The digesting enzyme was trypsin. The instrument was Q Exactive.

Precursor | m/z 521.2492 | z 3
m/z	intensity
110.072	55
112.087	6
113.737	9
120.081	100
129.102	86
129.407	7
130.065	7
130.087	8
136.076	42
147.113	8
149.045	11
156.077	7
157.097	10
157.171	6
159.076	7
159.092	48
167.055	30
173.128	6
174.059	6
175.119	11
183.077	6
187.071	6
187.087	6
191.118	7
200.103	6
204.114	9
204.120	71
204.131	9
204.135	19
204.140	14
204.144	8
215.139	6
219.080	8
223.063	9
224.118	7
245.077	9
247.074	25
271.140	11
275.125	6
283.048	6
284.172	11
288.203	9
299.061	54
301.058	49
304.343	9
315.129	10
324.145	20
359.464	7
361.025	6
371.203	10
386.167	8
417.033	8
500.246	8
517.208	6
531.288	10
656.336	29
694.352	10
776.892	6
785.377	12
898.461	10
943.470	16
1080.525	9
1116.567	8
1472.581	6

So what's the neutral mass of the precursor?
Take the m/z, subtract 1.00728, multiply what remains by 3, and you get 1560.726 Da.

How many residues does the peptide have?
It has 14 residues.

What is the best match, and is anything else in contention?
MDAQAFLEGVESHK
Estimated confidence: almost certain
Runners-up: none in contention

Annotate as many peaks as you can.
immonium H 110.072, immonium F 120.081, y1-H2O 129.102, y1-NH3 130.087, y1 147.113, a2 219.080, b2 247.074, internal AQA 271.140, y2 284.172, internal DAQ 315.129, y3 371.203, internal DAQA 386.167, y4 500.246, b5 517.208, y6 656.336, y7 785.377, y8 898.461, y10 1116.567

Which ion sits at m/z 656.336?
The signal at m/z 656.336 is annotated y6: the last 6 residues (GVESHK), charge 1+.

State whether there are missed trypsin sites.
None.

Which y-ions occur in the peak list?
y1, y2, y3, y4, y6, y7, y8 and y10.

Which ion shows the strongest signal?
The peak at m/z 120.081 is the ion immonium F, which here means the immonium ion of phenylalanine.